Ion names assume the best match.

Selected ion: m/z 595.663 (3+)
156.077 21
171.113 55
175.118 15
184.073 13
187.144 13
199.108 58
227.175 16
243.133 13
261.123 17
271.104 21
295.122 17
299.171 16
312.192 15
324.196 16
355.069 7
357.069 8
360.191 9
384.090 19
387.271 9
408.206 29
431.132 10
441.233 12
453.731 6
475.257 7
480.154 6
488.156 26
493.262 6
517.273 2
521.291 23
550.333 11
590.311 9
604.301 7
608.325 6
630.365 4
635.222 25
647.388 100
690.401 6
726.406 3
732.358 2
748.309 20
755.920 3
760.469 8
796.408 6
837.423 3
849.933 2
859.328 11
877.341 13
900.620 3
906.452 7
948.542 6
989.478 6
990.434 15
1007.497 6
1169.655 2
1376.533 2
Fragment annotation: 175.118 y1+ +R | 387.271 y3+ +VL | 550.333 y4+ +Y | 647.388 y5+ +P | 324.196 y5++ | 760.469 y6+ +I | 948.542 y8+ +ST | 295.122 b2+ +[Delta:H(2)C(2)]-MH | 408.206 b3+ +L | 521.291 b4+ +L | 608.325 b5+ +S | 837.423 b7+ +TQ | 630.365 y5-NH3+ | 590.311 b5-H2O+ | 906.452 b8-H2O+ | 453.731 b8-H2O++ | 1007.497 b9-H2O+ | 312.192 internal TIP | 360.191 internal PYV | 475.257 internal TIPY
Candidates:
1) [Delta:H(2)C(2)]-MHLLSTQSTIPYVLR (very likely)
Calculated mass: 1783.9655 Da; Matched intensity: 40%; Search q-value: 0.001; Protein: Fibrinogen gamma chain (fgg, A0A1S3RF10); Location: 252-266

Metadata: Origin (species): Salmo salar. Experimental condition: material: blood plasma. Proteins were subjected to digestion with trypsin. Measurements were performed with Q Exactive as the instrument.